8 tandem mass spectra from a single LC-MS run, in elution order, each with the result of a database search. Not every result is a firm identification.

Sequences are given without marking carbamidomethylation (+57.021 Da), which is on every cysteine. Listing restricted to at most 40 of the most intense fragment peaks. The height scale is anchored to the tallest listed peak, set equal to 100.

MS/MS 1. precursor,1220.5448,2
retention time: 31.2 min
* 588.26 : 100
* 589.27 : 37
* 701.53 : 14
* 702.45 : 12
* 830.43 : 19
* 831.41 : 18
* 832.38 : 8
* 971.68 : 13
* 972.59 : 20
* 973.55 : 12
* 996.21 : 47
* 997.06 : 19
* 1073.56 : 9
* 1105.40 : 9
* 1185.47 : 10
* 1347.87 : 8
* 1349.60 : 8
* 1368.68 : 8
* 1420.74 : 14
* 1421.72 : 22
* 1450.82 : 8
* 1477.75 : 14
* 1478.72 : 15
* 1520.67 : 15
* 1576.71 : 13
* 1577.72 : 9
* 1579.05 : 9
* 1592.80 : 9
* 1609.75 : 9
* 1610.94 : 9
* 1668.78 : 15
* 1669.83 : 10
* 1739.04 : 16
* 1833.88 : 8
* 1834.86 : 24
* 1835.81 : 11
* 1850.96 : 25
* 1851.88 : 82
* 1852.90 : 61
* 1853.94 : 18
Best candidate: DLYNNEIVECDGSVEIPGDSGR isolated at M+2
Chance of being right: 0.40
Close rivals: DLYNDEIVECDGSVEIPGDSGR isolated at M+1, 0.25; DLYNN[Deamidated]EIVECDGSVEIPGDSGR isolated at M+1, 0.15; DLYN[Deamidated]NEIVECDGSVEIPGDSGR isolated at M+1, 0.15
Labelled peaks (first sequence):
* 588.26 : 100 = y6
* 589.27 : 37 = y6 isotope
* 701.53 : 14 = y7
* 702.45 : 12 = none
* 830.43 : 19 = y8
* 831.41 : 18 = none
* 832.38 : 8 = none
* 971.68 : 13 = none
* 972.59 : 20 = none
* 973.55 : 12 = none
* 996.21 : 47 = none
* 997.06 : 19 = none
* 1073.56 : 9 = y11 or b9-NH3
* 1105.40 : 9 = none
* 1185.47 : 10 = none
* 1347.87 : 8 = none
* 1349.60 : 8 = none
* 1368.68 : 8 = none
* 1420.74 : 14 = none
* 1421.72 : 22 = none
* 1450.82 : 8 = none
* 1477.75 : 14 = y14
* 1478.72 : 15 = y14 isotope
* 1520.67 : 15 = none
* 1576.71 : 13 = y15
* 1577.72 : 9 = y15 isotope
* 1579.05 : 9 = none
* 1592.80 : 9 = none
* 1609.75 : 9 = none
* 1610.94 : 9 = none
* 1668.78 : 15 = none
* 1669.83 : 10 = none
* 1739.04 : 16 = none
* 1833.88 : 8 = b16-NH3
* 1834.86 : 24 = none
* 1835.81 : 11 = none
* 1850.96 : 25 = b16
* 1851.88 : 82 = none
* 1852.90 : 61 = none
* 1853.94 : 18 = none

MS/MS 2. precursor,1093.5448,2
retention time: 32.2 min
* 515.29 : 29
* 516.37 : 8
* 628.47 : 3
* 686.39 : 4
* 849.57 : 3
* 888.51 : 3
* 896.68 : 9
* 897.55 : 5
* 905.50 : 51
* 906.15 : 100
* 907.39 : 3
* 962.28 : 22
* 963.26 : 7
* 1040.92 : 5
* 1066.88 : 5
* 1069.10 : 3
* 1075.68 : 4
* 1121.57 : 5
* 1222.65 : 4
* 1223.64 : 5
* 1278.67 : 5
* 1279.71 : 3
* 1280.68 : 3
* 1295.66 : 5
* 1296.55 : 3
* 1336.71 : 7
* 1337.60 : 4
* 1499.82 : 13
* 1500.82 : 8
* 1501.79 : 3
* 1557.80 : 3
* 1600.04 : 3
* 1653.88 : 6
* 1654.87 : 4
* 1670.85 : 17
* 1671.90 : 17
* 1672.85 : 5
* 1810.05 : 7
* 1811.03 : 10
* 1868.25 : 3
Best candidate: YVIPNVYNTTDYNIPVGDK isolated at M+1
Chance of being right: 0.99
Labelled peaks:
* 515.29 : 29 = y5
* 516.37 : 8 = y5 isotope
* 628.47 : 3 = y6
* 686.39 : 4 = b6
* 849.57 : 3 = b7
* 888.51 : 3 = y8-NH3
* 896.68 : 9 = y16-H2O++
* 897.55 : 5 = none
* 905.50 : 51 = y8
* 906.15 : 100 = none
* 907.39 : 3 = none
* 962.28 : 22 = y17++
* 963.26 : 7 = none
* 1040.92 : 5 = none
* 1066.88 : 5 = none
* 1069.10 : 3 = none
* 1075.68 : 4 = none
* 1121.57 : 5 = y10
* 1222.65 : 4 = y11
* 1223.64 : 5 = none
* 1278.67 : 5 = none
* 1279.71 : 3 = none
* 1280.68 : 3 = b11
* 1295.66 : 5 = none
* 1296.55 : 3 = none
* 1336.71 : 7 = y12
* 1337.60 : 4 = y12 isotope
* 1499.82 : 13 = y13
* 1500.82 : 8 = y13 isotope
* 1501.79 : 3 = none
* 1557.80 : 3 = b13
* 1600.04 : 3 = none
* 1653.88 : 6 = b14-NH3
* 1654.87 : 4 = b14-NH3 isotope
* 1670.85 : 17 = b14
* 1671.90 : 17 = b14 isotope
* 1672.85 : 5 = none
* 1810.05 : 7 = y16
* 1811.03 : 10 = none
* 1868.25 : 3 = none

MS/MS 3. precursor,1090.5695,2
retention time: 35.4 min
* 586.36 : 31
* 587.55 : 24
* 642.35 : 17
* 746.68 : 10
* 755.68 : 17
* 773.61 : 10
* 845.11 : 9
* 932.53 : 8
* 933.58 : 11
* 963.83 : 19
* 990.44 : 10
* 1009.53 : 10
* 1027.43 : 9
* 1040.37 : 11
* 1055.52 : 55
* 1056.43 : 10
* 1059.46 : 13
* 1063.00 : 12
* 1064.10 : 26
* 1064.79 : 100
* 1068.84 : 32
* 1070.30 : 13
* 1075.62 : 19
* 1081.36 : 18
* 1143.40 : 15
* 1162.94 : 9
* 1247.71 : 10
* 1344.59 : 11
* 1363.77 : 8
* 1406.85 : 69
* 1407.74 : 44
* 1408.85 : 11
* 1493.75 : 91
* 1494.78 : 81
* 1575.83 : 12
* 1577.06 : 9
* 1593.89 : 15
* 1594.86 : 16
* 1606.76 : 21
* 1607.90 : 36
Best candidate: VGVFGLISPDVYSSTAPENVK isolated at M+1
Chance of being right: 0.90
Labelled peaks:
* 586.36 : 31 = y5
* 587.55 : 24 = none
* 642.35 : 17 = none
* 746.68 : 10 = none
* 755.68 : 17 = none
* 773.61 : 10 = b8
* 845.11 : 9 = none
* 932.53 : 8 = y9
* 933.58 : 11 = none
* 963.83 : 19 = none
* 990.44 : 10 = none
* 1009.53 : 10 = none
* 1027.43 : 9 = none
* 1040.37 : 11 = none
* 1055.52 : 55 = none
* 1056.43 : 10 = none
* 1059.46 : 13 = none
* 1063.00 : 12 = none
* 1064.10 : 26 = none
* 1064.79 : 100 = none
* 1068.84 : 32 = none
* 1070.30 : 13 = none
* 1075.62 : 19 = none
* 1081.36 : 18 = prec-H2O++
* 1143.40 : 15 = none
* 1162.94 : 9 = none
* 1247.71 : 10 = b12
* 1344.59 : 11 = none
* 1363.77 : 8 = none
* 1406.85 : 69 = y13
* 1407.74 : 44 = y13 isotope
* 1408.85 : 11 = none
* 1493.75 : 91 = y14
* 1494.78 : 81 = y14 isotope
* 1575.83 : 12 = b16-H2O
* 1577.06 : 9 = none
* 1593.89 : 15 = b16
* 1594.86 : 16 = b16 isotope
* 1606.76 : 21 = y15
* 1607.90 : 36 = none

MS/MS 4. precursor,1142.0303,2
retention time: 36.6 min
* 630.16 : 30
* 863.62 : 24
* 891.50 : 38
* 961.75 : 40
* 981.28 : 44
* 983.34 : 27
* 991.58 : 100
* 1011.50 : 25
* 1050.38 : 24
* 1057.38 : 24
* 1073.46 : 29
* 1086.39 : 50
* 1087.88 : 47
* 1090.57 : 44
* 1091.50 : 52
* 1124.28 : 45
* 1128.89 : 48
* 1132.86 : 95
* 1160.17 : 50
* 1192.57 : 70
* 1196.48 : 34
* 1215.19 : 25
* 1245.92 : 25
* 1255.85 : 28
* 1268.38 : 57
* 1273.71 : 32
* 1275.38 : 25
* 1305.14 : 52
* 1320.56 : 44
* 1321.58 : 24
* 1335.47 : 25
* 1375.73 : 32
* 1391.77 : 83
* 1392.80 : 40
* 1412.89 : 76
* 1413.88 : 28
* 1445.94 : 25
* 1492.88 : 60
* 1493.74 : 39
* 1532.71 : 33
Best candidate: EEQYDLLAETVENNLDMQK isolated at M+1
Chance of being right: 0.90
Labelled peaks:
* 630.16 : 30 = none
* 863.62 : 24 = none
* 891.50 : 38 = b7
* 961.75 : 40 = none
* 981.28 : 44 = none
* 983.34 : 27 = none
* 991.58 : 100 = y8
* 1011.50 : 25 = none
* 1050.38 : 24 = none
* 1057.38 : 24 = none
* 1073.46 : 29 = b9-H2O or y9-NH3
* 1086.39 : 50 = none
* 1087.88 : 47 = none
* 1090.57 : 44 = y9
* 1091.50 : 52 = b9
* 1124.28 : 45 = none
* 1128.89 : 48 = none
* 1132.86 : 95 = prec-H2O++
* 1160.17 : 50 = none
* 1192.57 : 70 = b10
* 1196.48 : 34 = none
* 1215.19 : 25 = none
* 1245.92 : 25 = none
* 1255.85 : 28 = none
* 1268.38 : 57 = none
* 1273.71 : 32 = none
* 1275.38 : 25 = none
* 1305.14 : 52 = none
* 1320.56 : 44 = y11
* 1321.58 : 24 = y11 isotope
* 1335.47 : 25 = none
* 1375.73 : 32 = none
* 1391.77 : 83 = y12
* 1392.80 : 40 = y12 isotope
* 1412.89 : 76 = none
* 1413.88 : 28 = none
* 1445.94 : 25 = none
* 1492.88 : 60 = none
* 1493.74 : 39 = none
* 1532.71 : 33 = none

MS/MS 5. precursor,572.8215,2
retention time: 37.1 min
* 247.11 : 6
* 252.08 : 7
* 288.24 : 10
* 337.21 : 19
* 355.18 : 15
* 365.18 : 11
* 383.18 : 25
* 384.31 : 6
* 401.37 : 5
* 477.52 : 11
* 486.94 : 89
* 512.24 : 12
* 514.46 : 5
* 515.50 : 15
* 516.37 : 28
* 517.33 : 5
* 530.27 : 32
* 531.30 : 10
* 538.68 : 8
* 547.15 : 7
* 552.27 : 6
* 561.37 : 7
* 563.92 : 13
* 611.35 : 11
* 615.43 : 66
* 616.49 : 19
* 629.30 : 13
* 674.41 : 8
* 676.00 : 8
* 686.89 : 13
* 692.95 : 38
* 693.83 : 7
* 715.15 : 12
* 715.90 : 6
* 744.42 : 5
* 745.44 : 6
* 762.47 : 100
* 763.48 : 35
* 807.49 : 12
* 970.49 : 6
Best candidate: N[Deamidated]GPIFVDLIR
Chance of being right: 0.98
Labelled peaks:
* 247.11 : 6 = none
* 252.08 : 7 = b3-H2O
* 288.24 : 10 = y2
* 337.21 : 19 = none
* 355.18 : 15 = a4
* 365.18 : 11 = b4-H2O
* 383.18 : 25 = b4
* 384.31 : 6 = none
* 401.37 : 5 = y3
* 477.52 : 11 = none
* 486.94 : 89 = y8++
* 512.24 : 12 = b5-H2O
* 514.46 : 5 = none
* 515.50 : 15 = y9++
* 516.37 : 28 = y4
* 517.33 : 5 = y4 isotope
* 530.27 : 32 = b5
* 531.30 : 10 = b5 isotope
* 538.68 : 8 = none
* 547.15 : 7 = none
* 552.27 : 6 = none
* 561.37 : 7 = none
* 563.92 : 13 = prec-H2O++
* 611.35 : 11 = b6-H2O
* 615.43 : 66 = y5
* 616.49 : 19 = y5 isotope
* 629.30 : 13 = b6
* 674.41 : 8 = none
* 676.00 : 8 = none
* 686.89 : 13 = none
* 692.95 : 38 = none
* 693.83 : 7 = none
* 715.15 : 12 = none
* 715.90 : 6 = none
* 744.42 : 5 = none
* 745.44 : 6 = y6-NH3
* 762.47 : 100 = y6
* 763.48 : 35 = y6 isotope
* 807.49 : 12 = none
* 970.49 : 6 = b9

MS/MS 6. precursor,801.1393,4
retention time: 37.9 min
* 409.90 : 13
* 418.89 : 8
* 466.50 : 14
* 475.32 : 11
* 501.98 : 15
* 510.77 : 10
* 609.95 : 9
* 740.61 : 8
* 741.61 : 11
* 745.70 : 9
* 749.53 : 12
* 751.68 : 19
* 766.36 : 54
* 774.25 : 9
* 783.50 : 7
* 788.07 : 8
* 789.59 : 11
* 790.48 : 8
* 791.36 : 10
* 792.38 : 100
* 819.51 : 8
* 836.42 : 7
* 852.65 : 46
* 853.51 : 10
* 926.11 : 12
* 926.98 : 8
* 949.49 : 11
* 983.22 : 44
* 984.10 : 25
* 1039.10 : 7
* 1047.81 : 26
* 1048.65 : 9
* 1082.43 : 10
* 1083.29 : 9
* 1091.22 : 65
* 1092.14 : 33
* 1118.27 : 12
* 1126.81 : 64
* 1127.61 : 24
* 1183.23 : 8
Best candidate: QQSHIELIASENFVSEAVMEAMGSHLTNK isolated at M+1
Chance of being right: 0.90
Labelled peaks:
* 409.90 : 13 = none
* 418.89 : 8 = b7++
* 466.50 : 14 = none
* 475.32 : 11 = y4
* 501.98 : 15 = none
* 510.77 : 10 = b9++
* 609.95 : 9 = y11++ or b11-H2O++
* 740.61 : 8 = none
* 741.61 : 11 = none
* 745.70 : 9 = none
* 749.53 : 12 = b13++
* 751.68 : 19 = y21+++
* 766.36 : 54 = none
* 774.25 : 9 = none
* 783.50 : 7 = none
* 788.07 : 8 = none
* 789.59 : 11 = none
* 790.48 : 8 = none
* 791.36 : 10 = none
* 792.38 : 100 = none
* 819.51 : 8 = b7-NH3
* 836.42 : 7 = b7
* 852.65 : 46 = y16++
* 853.51 : 10 = none
* 926.11 : 12 = y17++
* 926.98 : 8 = none
* 949.49 : 11 = b8
* 983.22 : 44 = y18++
* 984.10 : 25 = none
* 1039.10 : 7 = none
* 1047.81 : 26 = y19++
* 1048.65 : 9 = none
* 1082.43 : 10 = none
* 1083.29 : 9 = none
* 1091.22 : 65 = y20++
* 1092.14 : 33 = none
* 1118.27 : 12 = none
* 1126.81 : 64 = y21++
* 1127.61 : 24 = none
* 1183.23 : 8 = y22++

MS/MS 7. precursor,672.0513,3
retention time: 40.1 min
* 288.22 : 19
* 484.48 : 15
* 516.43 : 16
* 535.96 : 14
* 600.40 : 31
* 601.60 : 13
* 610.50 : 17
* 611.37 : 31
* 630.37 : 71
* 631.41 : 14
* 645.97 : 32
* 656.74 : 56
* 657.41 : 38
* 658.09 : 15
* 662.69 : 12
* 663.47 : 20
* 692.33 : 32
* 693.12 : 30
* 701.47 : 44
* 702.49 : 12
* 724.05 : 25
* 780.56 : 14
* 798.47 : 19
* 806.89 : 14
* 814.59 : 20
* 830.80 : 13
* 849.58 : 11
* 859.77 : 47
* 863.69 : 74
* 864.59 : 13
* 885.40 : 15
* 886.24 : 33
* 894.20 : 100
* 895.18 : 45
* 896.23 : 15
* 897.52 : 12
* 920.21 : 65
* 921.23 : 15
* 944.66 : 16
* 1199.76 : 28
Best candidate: LISAVNPVYLEIANDIIR isolated at M+1
Chance of being right: 0.90
Labelled peaks:
* 288.22 : 19 = y2
* 484.48 : 15 = b5
* 516.43 : 16 = y4
* 535.96 : 14 = b10++
* 600.40 : 31 = b11++
* 601.60 : 13 = none
* 610.50 : 17 = y10++
* 611.37 : 31 = none
* 630.37 : 71 = y5
* 631.41 : 14 = y5 isotope
* 645.97 : 32 = none
* 656.74 : 56 = b12++
* 657.41 : 38 = none
* 658.09 : 15 = none
* 662.69 : 12 = none
* 663.47 : 20 = none
* 692.33 : 32 = b13++
* 693.12 : 30 = none
* 701.47 : 44 = y6
* 702.49 : 12 = y6 isotope
* 724.05 : 25 = none
* 780.56 : 14 = none
* 798.47 : 19 = none
* 806.89 : 14 = none
* 814.59 : 20 = y7
* 830.80 : 13 = none
* 849.58 : 11 = none
* 859.77 : 47 = none
* 863.69 : 74 = b16++
* 864.59 : 13 = none
* 885.40 : 15 = none
* 886.24 : 33 = none
* 894.20 : 100 = y16++
* 895.18 : 45 = none
* 896.23 : 15 = none
* 897.52 : 12 = none
* 920.21 : 65 = b17++
* 921.23 : 15 = none
* 944.66 : 16 = none
* 1199.76 : 28 = b11

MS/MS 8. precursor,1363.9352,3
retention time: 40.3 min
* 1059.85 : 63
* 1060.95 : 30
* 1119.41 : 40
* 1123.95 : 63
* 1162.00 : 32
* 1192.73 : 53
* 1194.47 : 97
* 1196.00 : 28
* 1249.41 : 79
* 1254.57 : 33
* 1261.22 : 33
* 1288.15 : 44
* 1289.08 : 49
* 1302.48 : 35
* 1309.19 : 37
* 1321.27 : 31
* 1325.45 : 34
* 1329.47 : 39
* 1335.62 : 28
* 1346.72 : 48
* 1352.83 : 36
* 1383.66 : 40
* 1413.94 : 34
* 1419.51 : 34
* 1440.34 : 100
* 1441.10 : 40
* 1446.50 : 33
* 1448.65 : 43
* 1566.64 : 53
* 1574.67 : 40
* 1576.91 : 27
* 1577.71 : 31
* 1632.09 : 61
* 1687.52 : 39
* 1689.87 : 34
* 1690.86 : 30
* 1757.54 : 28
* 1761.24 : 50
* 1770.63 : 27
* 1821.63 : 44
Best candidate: not identified

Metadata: Source organism: Eubacterium limosum. Conditions of this sample: strain: ATCC 8486; material: cells; medium: defined medium with 50 mM proline betaine; treatment: growth substrate proline betaine. The digestion used trypsin. Note that the instrument was Orbitrap Fusion. Low-resolution MS/MS; allow 0.5 m/z on fragment masses.